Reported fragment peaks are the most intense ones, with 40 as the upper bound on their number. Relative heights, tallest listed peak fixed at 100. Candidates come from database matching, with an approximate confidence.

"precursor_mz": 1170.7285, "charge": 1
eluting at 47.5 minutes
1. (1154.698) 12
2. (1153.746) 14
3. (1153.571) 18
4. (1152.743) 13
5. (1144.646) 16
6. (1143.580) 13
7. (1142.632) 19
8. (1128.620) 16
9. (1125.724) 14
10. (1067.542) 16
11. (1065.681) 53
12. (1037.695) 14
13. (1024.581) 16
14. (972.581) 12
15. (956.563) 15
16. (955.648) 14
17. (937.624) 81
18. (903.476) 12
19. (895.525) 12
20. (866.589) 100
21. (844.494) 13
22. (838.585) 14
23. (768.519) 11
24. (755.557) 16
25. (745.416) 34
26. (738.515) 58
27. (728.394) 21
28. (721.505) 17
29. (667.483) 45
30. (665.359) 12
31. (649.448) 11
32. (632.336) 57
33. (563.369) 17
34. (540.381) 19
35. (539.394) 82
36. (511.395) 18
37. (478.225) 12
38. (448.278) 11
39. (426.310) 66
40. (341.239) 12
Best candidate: VVKVLKAQAQS
Confidence: confident, 99%
Mods: none | Chemical formula: C52H95N15O15 | Calculated mass: 1169.7132 Da | Intensity explained: 67% | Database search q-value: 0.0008 | Protein match: Large ribosomal subunit protein eL34 (RPL34, P49207) | Protein's organism: Homo sapiens | Precursor neutral mass: 1169.721 Da | Order not fixed by the main ion series: none
Peak annotations: 866.589: b8, 539.394: b5, 937.624: b9, 426.310: b4, 738.515: b7, 632.336: y6, 1065.681: b10, 667.483: b6, 745.416: y7, 728.394: y7-NH3, 511.395: a5, 721.505: b7-NH3, 838.585: a8, 1037.695: a10, 844.494: y8, 972.581: y9

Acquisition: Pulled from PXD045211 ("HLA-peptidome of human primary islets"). The sample is from Homo sapiens. The peptides were not produced by a protease digestion step. MS instrument: timsTOF SCP.